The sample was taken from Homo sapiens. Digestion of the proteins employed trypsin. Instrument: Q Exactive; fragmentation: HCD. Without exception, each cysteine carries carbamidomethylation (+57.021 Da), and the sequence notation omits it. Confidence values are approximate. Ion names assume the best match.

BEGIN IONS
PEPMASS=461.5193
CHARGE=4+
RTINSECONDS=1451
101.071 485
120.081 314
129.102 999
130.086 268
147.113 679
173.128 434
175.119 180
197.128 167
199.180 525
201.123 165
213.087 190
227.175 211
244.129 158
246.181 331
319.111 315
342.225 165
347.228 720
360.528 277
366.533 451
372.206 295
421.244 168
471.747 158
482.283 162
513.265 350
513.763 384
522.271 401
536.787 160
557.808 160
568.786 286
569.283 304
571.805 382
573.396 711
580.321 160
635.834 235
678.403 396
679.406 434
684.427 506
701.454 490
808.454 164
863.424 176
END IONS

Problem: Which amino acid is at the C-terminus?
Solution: K, that is, lysine.

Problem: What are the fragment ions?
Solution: [(147.113, "y1"), (246.181, "y2"), (347.228, "y3"), (573.396, "y5"), (701.454, "y6"), (244.129, "b2"), (471.747, "b8++"), (522.271, "b9++"), (571.805, "b10++"), (635.834, "b11++"), (129.102, "y1-H2O"), (130.086, "y1-NH3"), (684.427, "y6-NH3"), (342.225, "y6-H2O++"), (513.265, "b9-H2O++"), (513.763, "b9-NH3++"), (173.128, "internal-TV-CO"), (199.180, "internal-LL-CO"), (201.123, "internal-TV"), (213.087, "internal-PD"), (227.175, "internal-LL"), (101.071, "immonium Q")]

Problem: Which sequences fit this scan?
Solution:
1) KDKTEKPDTVQLLTVK [0.99]

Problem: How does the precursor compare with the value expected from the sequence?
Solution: The error is +1.0 ppm relative to the theoretical m/z of 461.5188.

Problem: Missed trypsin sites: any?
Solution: 2 left uncut: after K1 and K3.

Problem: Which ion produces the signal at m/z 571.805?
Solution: The signal at m/z 571.805 is annotated b10++: the first 10 residues (KDKTEKPDTV), charge 2+.